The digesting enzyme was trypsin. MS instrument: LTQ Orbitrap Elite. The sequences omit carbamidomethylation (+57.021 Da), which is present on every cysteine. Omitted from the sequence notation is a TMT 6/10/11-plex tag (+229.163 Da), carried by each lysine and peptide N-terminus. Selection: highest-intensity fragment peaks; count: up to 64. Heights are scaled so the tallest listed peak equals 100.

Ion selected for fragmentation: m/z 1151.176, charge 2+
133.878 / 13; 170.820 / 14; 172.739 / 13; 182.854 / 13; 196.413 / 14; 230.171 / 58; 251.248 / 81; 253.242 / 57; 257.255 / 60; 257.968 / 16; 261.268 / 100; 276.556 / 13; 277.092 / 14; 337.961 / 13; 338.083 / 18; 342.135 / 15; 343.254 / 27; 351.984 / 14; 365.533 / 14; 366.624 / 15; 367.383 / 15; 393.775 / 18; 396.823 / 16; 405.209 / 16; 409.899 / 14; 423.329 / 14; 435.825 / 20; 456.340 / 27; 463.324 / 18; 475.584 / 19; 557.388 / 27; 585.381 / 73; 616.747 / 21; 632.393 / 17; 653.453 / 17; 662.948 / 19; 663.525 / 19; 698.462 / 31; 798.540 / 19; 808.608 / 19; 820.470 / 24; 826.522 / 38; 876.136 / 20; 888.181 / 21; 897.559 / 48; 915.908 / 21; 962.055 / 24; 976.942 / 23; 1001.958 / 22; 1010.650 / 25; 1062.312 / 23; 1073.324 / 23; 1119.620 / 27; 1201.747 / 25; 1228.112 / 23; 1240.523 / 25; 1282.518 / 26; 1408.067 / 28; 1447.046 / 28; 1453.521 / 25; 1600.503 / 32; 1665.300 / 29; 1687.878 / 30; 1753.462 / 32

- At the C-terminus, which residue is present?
  Lysine, i.e. K.

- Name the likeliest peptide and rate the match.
  * LLELQAITAAVESTGQAK (confidence 99%)

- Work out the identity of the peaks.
  230.17 cleaved tag, 343.25 b1, 456.34 b2, 557.39 a3, 585.38 b3, 632.39 y4, 698.46 b4, 820.47 y6, 826.52 b5, 897.56 b6, 1010.65 b7, 1119.62 y9

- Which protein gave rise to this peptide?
  Major vault protein (MGAL_10B012467, A0A8B6H6N9), residues 622 to 639; it is shared, with other genes numbering 1.

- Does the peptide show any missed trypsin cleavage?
  None present.

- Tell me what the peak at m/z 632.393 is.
  m/z 632.393: y4, the last 4 residues (GQAK), charge 1+.

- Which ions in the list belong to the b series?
  b1, b2, b3, b4, b5, b6 and b7.